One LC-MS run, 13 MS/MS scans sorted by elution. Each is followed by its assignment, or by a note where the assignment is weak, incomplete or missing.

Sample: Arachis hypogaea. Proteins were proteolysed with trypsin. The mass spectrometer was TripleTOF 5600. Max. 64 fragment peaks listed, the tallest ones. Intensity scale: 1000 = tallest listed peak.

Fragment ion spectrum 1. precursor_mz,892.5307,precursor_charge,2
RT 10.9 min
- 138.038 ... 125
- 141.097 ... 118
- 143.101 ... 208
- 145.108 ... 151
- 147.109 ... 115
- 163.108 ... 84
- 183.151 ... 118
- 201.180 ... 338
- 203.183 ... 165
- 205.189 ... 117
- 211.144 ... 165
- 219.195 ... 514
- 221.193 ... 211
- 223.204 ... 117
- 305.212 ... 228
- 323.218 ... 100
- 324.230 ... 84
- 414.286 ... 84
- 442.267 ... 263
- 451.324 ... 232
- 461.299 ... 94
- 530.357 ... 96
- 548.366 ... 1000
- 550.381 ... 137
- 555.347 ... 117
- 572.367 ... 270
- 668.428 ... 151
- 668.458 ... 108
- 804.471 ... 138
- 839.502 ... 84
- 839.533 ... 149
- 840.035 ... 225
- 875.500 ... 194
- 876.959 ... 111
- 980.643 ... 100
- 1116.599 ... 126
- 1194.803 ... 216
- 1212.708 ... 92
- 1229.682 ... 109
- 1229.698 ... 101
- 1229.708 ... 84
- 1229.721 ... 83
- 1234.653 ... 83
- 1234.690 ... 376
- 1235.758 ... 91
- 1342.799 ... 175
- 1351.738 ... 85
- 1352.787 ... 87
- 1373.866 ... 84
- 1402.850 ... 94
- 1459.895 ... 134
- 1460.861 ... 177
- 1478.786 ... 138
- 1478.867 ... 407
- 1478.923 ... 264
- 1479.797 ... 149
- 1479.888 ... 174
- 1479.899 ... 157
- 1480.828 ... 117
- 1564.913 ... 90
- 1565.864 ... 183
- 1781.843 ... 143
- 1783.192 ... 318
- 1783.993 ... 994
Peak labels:
- 305.212: tag ion
- 442.267: b1
- 451.324: y1
- 550.381: y2
- 555.347: b2
- 668.428: b3
- 1116.599: y8
- 1229.698: y9
- 1234.653: b9
- 1342.799: y10
Likeliest peptide: [iTRAQ8plex]-HIIIATGSDVK[iTRAQ8plex] + a sodium ion in place of a proton (+21.982 Da) (site open)
Probability correct: 40%

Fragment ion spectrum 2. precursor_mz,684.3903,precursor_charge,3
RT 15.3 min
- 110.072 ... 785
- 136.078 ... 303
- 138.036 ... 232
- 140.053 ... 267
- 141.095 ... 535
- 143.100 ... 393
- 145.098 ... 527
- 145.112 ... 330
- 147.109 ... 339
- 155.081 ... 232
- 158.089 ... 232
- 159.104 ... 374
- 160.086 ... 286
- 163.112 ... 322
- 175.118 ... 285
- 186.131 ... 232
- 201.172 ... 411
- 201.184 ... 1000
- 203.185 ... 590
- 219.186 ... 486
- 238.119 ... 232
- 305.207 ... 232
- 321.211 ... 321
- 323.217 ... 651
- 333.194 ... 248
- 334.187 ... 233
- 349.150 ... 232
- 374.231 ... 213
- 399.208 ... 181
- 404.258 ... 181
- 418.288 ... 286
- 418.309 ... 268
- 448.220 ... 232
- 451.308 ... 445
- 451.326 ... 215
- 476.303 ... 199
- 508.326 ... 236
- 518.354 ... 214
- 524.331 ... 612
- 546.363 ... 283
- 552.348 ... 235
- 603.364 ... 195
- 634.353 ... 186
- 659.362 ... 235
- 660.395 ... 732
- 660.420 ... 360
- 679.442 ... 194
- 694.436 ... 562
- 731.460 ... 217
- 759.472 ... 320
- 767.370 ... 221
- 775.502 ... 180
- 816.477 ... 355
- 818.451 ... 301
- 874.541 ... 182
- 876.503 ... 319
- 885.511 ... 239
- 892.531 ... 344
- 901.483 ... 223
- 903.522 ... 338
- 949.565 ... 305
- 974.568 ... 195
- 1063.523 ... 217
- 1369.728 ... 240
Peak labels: none made
Likeliest peptide: none found

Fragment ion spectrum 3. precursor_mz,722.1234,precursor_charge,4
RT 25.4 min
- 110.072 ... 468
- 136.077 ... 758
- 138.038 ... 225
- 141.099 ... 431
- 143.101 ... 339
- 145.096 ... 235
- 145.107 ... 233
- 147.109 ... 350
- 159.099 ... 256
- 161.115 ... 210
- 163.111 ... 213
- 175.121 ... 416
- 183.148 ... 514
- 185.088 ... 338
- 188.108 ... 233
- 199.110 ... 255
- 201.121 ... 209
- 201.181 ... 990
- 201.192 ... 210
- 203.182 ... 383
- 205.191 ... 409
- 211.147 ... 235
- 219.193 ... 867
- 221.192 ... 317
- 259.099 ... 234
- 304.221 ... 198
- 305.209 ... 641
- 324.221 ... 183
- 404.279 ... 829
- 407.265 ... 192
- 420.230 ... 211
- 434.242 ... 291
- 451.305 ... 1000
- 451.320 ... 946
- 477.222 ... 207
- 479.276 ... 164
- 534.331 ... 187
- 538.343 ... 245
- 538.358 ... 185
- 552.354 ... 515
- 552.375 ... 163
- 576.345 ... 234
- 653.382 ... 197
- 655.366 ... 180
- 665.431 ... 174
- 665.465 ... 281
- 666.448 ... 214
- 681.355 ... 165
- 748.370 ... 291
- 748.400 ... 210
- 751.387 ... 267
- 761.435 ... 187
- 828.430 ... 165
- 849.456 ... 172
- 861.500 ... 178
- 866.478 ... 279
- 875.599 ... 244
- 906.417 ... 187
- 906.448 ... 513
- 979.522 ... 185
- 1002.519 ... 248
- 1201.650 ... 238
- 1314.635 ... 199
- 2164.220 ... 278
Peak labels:
- 136.077: imm(Y)
- 324.221: y3-H2O²⁺
- 404.279: b1
- 451.320: y1
- 552.375: y2
- 748.370: b5
- 875.599: y5
- 906.448: b7
- 1314.635: b12-H2O
Likeliest peptide: [iTRAQ8plex]-VGDGDTGPNTGGMGAYSPAPILTK[iTRAQ8plex] isolated at M+1
Probability correct: 50%
Other contenders: [iTRAQ8plex]-VGDGDTGPN[Deamidated]TGGMGAYSPAPILTK[iTRAQ8plex] (prob. 35%)
The extra dalton could be deamidation or an isotope peak.

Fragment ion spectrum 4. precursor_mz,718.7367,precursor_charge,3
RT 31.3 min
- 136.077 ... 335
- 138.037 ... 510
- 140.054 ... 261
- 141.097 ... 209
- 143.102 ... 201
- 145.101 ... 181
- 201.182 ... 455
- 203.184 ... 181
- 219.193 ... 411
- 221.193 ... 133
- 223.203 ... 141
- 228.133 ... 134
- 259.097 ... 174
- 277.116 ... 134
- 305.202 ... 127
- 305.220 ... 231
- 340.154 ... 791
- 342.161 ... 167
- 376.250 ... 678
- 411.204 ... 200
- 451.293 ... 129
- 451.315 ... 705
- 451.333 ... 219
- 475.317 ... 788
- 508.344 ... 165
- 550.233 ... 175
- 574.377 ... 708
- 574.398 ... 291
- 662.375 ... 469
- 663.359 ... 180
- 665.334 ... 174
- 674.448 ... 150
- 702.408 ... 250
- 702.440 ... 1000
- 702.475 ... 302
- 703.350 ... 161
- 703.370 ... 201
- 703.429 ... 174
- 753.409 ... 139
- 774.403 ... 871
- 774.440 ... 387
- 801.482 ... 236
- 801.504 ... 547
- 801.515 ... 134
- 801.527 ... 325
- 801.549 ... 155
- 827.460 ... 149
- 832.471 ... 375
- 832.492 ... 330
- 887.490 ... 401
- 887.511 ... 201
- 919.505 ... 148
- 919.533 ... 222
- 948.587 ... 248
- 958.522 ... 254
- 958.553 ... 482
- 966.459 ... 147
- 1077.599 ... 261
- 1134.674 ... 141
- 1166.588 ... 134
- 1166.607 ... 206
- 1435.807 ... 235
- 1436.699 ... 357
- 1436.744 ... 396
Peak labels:
- 376.250: b1
- 451.315: y1
- 475.317: b2
- 574.377: b3
- 662.375: y3
- 674.448: a4
- 702.440: b4
- 801.515: b5
- 832.492: y5
- 919.505: y6
- 948.587: b6
- 1077.599: y8
Likeliest peptide: [iTRAQ8plex]-AVVQVFEGTSGID[Dehydrated]NK[iTRAQ8plex]
Probability correct: 85%
Monoisotopic mass: 2153.1942 Da
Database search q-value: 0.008
Order not shown by the fragments: G8-T9, G11-I12, D13-N14

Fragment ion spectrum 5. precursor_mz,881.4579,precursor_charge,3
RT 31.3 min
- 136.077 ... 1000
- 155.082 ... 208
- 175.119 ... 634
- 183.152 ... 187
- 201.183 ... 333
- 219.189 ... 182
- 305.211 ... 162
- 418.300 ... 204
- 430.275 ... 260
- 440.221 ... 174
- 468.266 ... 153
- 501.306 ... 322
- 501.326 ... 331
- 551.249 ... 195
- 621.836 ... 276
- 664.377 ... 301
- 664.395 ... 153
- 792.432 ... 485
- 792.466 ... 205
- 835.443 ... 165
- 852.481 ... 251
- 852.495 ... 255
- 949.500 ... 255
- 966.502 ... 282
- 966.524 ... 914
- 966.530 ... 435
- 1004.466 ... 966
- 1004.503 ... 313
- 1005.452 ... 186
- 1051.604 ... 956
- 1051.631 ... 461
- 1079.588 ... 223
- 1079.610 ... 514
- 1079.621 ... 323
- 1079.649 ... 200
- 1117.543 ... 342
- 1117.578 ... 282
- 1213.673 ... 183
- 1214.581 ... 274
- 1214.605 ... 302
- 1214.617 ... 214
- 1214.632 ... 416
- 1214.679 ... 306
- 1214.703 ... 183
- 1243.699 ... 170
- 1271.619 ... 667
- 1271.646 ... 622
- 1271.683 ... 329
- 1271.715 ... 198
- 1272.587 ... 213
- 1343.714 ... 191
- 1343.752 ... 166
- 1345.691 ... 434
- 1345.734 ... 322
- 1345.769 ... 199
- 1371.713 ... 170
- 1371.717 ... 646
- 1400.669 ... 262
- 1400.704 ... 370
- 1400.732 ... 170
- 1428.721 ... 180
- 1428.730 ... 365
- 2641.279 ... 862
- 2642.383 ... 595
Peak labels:
- 136.077: imm(Y)
- 175.119: y1
- 305.211: tag ion
- 430.275: y4
- 501.306: y5
- 621.836: b7²⁺
- 664.377: y6
- 792.432: y7
- 852.481: b4
- 949.500: b5-NH3
- 966.530: b5
- 1004.466: y9
- 1079.610: b6
- 1117.578: y10
- 1214.617: y11
- 1271.646: y12
- 1343.714: a8
- 1371.717: b8
- 1400.669: y13
- 1400.732: a9
- 1428.730: b9
Likeliest peptide: [iTRAQ8plex]-YRVENLYEGPLDD[Dehydrated]QYAAAIR
Probability correct: 45%
Other contenders: [iTRAQ8plex]-YRVENLYEGPLD[Dehydrated]DQYAAAIR (prob. 45%)
These differ only in where the modification sits.

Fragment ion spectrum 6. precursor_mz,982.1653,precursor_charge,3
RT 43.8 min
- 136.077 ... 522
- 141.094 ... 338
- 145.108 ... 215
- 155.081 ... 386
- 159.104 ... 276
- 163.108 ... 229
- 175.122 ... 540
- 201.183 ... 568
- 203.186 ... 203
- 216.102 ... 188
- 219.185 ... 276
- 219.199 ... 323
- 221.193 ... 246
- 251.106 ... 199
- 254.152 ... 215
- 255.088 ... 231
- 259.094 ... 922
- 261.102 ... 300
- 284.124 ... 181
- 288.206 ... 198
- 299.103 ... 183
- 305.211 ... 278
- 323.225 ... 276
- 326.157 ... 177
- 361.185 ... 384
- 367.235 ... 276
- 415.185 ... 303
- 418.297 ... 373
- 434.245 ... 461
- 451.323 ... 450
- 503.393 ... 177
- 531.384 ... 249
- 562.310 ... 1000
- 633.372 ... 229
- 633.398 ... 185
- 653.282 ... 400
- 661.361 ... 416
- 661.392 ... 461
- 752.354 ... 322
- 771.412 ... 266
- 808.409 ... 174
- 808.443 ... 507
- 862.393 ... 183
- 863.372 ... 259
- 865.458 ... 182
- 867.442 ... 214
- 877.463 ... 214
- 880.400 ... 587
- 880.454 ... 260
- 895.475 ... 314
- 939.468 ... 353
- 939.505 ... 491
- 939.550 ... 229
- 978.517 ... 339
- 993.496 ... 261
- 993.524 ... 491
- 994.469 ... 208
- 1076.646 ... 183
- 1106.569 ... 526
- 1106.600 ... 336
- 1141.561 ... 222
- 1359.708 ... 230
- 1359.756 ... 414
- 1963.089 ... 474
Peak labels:
- 136.077: imm(Y)
- 175.122: y1
- 305.211: tag ion
- 361.185: y3
- 434.245: b1
- 562.310: b2
- 633.398: a3
- 653.282: y5
- 661.392: b3
- 752.354: y6
- 808.443: b4
- 862.393: y7-H2O
- 863.372: y7-NH3
- 877.463: b5-H2O
- 880.400: y7
- 895.475: b5
- 978.517: b6-H2O
- 993.496: y8
- 1106.569: y9
- 1141.561: b7-H2O
- 1359.708: y12
Likeliest peptide: [iTRAQ8plex]-EQVFSTYSD[Dehydrated]NQPGVLIQVYEGER
Probability correct: 40%
Other contenders: [iTRAQ8plex]-EQVFST[Dehydrated]YSDNQPGVLIQVYEGER (prob. 35%); [iTRAQ8plex]-EQVFSTYS[Dehydrated]DNQPGVLIQVYEGER (prob. 10%)
These differ only in where the modification sits.

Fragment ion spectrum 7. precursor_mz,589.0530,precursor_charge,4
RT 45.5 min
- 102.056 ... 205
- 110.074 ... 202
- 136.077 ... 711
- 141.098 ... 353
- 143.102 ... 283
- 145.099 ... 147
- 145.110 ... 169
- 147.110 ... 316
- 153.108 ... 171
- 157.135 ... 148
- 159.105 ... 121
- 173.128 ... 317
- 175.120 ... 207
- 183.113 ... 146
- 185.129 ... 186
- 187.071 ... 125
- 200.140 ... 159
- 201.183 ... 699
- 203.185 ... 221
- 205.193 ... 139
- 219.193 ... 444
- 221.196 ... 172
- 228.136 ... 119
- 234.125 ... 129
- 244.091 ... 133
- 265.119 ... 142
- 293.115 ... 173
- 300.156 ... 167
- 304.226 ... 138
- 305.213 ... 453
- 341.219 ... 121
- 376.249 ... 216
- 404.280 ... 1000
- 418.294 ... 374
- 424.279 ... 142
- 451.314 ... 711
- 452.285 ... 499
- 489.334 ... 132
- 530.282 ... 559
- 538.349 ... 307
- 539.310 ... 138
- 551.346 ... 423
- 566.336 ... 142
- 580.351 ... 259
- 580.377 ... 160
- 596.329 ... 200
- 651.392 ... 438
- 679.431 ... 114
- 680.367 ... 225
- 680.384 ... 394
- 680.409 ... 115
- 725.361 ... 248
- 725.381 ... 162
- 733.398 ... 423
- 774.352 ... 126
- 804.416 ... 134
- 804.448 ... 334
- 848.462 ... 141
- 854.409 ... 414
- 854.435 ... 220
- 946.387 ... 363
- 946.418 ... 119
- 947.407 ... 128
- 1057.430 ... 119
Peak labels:
- 102.056: imm(E)
- 110.074: imm(H)
- 175.120: y1
- 300.156: internal-LAD
- 305.213: tag ion
- 404.280: b1
- 530.282: y4
- 551.346: b2
- 680.384: b3
- 774.352: y6
- 946.387: y8
- 1057.430: y9-NH3
Likeliest peptide: [iTRAQ8plex]-VFEVSLADLQGDEDHAFR isolated at M+1
Probability correct: 80%

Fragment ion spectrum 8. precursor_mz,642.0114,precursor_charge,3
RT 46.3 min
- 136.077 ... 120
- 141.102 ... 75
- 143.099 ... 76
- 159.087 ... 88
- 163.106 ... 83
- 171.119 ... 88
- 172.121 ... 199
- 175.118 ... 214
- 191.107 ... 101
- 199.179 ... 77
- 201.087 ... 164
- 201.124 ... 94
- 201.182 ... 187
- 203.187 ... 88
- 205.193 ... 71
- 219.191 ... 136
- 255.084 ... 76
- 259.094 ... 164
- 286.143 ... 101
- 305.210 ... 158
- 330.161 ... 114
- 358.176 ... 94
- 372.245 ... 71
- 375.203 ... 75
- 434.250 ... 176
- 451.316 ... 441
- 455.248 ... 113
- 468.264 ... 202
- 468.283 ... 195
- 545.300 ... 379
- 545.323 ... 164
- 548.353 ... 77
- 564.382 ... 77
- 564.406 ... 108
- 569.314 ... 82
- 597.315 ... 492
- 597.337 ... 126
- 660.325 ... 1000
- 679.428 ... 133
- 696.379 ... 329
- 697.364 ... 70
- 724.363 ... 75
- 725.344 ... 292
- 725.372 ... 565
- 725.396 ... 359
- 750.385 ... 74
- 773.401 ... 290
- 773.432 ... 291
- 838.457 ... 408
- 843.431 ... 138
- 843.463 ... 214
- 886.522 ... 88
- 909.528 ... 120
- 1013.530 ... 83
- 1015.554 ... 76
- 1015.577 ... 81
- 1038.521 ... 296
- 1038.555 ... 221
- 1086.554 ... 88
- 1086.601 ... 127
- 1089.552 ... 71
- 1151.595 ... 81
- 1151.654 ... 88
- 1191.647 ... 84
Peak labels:
- 136.077: imm(Y)
- 175.118: y1
- 305.210: tag ion
- 358.176: y3-NH3
- 375.203: y3
- 468.283: b1
- 545.300: y5
- 569.314: a2
- 597.315: b2
- 660.325: y6
- 725.372: b3
- 773.401: y7
- 838.457: b4
- 1015.554: y9
- 1038.555: b6
- 1086.554: y10
Likeliest peptide: [iTRAQ8plex]-YEQIAELLN[Deamidated]GIAER
Probability correct: 99%
Monoisotopic mass: 1923.0256 Da
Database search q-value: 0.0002
Order not shown by the fragments: G10-I11, A12-E13

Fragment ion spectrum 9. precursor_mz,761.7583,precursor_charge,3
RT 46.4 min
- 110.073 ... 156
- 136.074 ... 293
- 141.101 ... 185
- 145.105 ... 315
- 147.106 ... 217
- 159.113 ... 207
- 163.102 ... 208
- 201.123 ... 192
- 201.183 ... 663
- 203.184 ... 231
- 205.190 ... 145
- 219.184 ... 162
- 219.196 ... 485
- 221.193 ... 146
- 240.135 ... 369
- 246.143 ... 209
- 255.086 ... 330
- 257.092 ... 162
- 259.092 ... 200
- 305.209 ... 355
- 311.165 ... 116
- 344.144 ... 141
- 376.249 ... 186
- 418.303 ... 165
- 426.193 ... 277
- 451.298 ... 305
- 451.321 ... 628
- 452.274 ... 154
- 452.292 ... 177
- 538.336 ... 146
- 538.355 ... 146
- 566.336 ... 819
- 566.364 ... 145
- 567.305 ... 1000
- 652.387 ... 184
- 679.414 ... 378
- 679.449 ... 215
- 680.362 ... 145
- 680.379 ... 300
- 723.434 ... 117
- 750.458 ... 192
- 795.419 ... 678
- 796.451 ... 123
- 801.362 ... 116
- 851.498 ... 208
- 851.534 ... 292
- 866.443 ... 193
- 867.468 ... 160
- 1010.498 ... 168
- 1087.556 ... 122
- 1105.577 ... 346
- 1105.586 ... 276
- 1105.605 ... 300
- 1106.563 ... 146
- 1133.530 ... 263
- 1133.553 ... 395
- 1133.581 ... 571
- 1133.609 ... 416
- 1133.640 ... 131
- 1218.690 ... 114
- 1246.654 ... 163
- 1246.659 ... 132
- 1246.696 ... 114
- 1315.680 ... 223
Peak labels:
- 305.209: tag ion
- 344.144: internal-DID
- 451.321: y1
- 452.274: b1
- 566.336: y2
- 567.305: b2
- 652.387: a3
- 679.414: y3
- 680.379: b3
- 750.458: y4
- 795.419: b4
- 851.498: y5
- 866.443: b5
- 1105.577: a8
- 1133.581: b8
- 1133.640: y8-NH3
- 1246.659: b9
- 1315.680: b10-H2O
Likeliest peptide: [iTRAQ8plex]-FDIDAN[Ammonia-loss]GILSVTAIDK[iTRAQ8plex]
Probability correct: 70%

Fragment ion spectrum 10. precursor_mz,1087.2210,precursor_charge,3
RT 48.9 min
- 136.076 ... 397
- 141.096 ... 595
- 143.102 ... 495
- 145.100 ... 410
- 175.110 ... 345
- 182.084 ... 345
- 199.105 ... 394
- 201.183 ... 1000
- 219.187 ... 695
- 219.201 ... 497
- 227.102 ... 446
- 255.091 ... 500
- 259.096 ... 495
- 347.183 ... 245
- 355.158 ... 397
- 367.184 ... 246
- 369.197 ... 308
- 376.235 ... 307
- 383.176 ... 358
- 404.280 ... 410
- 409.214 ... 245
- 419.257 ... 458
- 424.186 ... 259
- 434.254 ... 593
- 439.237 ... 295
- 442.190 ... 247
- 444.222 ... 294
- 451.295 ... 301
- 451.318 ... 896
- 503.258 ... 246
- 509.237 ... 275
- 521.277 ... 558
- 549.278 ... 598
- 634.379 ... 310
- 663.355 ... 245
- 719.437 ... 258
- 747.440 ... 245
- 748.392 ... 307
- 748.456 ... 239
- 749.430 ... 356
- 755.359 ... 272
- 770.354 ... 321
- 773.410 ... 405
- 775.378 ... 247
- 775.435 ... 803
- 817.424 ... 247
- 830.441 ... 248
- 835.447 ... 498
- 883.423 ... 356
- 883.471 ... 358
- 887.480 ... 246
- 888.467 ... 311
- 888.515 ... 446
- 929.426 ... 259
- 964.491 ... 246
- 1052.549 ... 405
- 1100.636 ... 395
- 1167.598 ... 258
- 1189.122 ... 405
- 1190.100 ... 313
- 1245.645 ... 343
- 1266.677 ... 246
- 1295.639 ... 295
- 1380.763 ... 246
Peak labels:
- 136.076: imm(Y)
- 182.084: y1
- 434.254: b1
- 521.277: b2
- 634.379: b3
- 817.424: b5-H2O
- 835.447: b5
- 883.423: y7
- 964.491: b6-H2O
- 1167.598: b8
- 1189.122: b16²⁺
- 1245.645: b17²⁺
- 1266.677: b9
Likeliest peptide: [iTRAQ8plex]-ESINSFQGVLDGK[iTRAQ8plex]YDDLPEQSFY
Probability correct: 65%

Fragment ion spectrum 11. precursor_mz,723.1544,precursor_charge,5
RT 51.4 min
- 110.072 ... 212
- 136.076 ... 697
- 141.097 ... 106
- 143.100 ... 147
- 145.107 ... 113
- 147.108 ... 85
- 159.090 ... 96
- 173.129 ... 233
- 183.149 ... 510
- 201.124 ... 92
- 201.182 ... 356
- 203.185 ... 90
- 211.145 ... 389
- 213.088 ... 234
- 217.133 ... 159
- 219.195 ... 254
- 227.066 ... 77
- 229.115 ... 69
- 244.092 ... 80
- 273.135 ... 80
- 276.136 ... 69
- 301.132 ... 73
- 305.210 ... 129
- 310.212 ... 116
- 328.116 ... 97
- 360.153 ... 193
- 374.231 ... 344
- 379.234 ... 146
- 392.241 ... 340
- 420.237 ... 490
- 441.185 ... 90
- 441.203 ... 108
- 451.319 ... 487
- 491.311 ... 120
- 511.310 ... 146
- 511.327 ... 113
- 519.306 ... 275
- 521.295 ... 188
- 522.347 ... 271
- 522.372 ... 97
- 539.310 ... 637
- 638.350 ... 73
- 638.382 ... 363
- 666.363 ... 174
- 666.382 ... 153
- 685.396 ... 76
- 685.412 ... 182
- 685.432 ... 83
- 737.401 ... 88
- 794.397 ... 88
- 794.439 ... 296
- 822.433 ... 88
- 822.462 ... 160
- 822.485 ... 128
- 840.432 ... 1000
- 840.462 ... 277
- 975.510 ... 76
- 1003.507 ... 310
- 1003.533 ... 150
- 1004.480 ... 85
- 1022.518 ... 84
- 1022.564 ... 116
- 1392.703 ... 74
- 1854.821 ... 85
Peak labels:
- 110.072: imm(H)
- 136.076: imm(Y)
- 159.090: imm(W)
- 213.088: internal-DP
- 244.092: internal-DQ
- 305.210: tag ion
- 310.212: internal-PIV
- 360.153: internal-DPF
- 392.241: b1
- 451.319: y1
- 511.310: a2
- 521.295: b2-H2O
- 522.347: y2
- 539.310: b2
- 638.382: b3
- 685.412: y3
- 822.433: b5-H2O
- 822.485: y4
- 840.432: b5
- 975.510: a6
- 1003.507: b6
- 1854.821: y12
Likeliest peptide: [iTRAQ8plex]-SFVSDYPIVSIEDPFDQDDWEHYAK[iTRAQ8plex] isolated at M+1
Probability correct: 85%
Monoisotopic mass: 3609.7401 Da
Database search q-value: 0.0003
Order not shown by the fragments: S4-D5, P7-D13, P14-E21

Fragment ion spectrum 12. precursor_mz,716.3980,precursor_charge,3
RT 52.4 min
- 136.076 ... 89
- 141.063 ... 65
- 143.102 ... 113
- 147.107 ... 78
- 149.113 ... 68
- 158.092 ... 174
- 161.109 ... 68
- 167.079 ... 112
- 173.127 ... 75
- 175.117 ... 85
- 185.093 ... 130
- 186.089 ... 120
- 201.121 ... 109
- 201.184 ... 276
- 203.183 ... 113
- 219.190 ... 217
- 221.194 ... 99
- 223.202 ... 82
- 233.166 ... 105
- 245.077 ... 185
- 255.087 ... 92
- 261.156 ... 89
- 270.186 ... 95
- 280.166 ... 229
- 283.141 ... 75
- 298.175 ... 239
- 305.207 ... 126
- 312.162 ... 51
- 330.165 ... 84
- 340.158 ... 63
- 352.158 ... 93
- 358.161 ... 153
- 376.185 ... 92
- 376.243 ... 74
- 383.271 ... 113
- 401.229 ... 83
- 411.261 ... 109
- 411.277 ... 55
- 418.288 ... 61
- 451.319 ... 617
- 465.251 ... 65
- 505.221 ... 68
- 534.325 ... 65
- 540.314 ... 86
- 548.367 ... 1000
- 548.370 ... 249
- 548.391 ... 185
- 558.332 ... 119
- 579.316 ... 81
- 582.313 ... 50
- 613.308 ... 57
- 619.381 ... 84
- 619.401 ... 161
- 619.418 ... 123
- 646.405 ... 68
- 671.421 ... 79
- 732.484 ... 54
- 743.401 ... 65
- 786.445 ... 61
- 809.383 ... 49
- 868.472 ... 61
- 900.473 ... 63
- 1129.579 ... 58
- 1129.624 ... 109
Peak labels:
- 158.092: a2
- 186.089: b2
- 280.166: internal-PSI-H2O
- 283.141: b3
- 298.175: internal-PSI
- 352.158: b4-H2O
- 358.161: internal-IDE
- 376.185: internal-FID
- 411.261: internal-PSII
- 451.319: y1
- 465.251: b5-H2O
- 548.370: y2
- 579.316: b6-NH3
- 619.401: y3
- 732.484: y4
- 743.401: b7
Likeliest peptide: NAPSIIFIDEIDSIAPK[iTRAQ8plex]
Probability correct: 90%
Monoisotopic mass: 2146.1828 Da
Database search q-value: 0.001
Order not shown by the fragments: N1-A2, S4-F7, I8-S13

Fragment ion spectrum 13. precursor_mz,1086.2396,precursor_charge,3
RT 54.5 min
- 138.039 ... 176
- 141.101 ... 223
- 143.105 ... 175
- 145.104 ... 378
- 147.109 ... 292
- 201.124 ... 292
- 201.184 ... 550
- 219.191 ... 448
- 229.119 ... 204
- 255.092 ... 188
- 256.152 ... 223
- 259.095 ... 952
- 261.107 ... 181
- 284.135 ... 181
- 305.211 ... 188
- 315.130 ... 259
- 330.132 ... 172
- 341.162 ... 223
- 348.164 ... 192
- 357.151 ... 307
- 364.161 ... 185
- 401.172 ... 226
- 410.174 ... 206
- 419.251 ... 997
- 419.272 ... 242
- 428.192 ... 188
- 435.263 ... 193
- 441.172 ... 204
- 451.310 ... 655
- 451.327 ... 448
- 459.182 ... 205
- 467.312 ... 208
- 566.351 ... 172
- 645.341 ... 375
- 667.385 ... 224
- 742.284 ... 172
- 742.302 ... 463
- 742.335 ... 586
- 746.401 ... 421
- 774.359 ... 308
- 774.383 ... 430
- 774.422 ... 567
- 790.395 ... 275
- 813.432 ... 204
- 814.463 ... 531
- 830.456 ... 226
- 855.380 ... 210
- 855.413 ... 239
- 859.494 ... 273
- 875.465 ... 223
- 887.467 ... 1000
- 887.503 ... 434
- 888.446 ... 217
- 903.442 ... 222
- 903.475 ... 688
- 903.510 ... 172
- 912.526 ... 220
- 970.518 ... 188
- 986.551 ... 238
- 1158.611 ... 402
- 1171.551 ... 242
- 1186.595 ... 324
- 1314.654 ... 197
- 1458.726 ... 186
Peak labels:
- 305.211: tag ion
- 357.151: internal-PW[Oxidation]G
- 419.251: b1
- 451.310: y1
- 566.351: y2
- 645.341: b3
- 667.385: y3
- 774.383: b4
- 814.463: y4
- 887.467: b5
- 1158.611: y8
- 1186.595: b7
- 1458.726: b11
Likeliest peptide: [iTRAQ8plex]-NPEEIPW[Oxidation]GSAGADIIVESTGVFTDK[iTRAQ8plex]
Probability correct: 20%
Other contenders: [iTRAQ8plex]-NPEEIP[Oxidation]WGSAGADIIVESTGVFTDK[iTRAQ8plex] (prob. 15%)
These differ only in where the modification sits.